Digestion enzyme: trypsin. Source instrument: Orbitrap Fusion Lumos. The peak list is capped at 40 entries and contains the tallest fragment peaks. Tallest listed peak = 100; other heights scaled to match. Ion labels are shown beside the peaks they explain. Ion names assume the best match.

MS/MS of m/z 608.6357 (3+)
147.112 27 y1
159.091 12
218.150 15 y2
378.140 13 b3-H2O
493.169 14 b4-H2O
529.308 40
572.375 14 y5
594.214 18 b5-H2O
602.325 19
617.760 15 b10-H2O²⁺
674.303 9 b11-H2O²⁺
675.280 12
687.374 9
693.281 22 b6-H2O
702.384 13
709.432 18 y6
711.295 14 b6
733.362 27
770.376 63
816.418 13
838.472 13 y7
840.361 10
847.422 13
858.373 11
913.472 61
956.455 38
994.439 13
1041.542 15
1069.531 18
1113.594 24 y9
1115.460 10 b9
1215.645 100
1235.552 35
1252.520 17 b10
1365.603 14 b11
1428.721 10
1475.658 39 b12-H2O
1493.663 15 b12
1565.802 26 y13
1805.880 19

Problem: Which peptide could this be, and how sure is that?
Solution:
1. EEHDTVFQEHLQLAK 99%

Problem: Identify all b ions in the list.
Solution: b6, b9, b10, b11 and b12.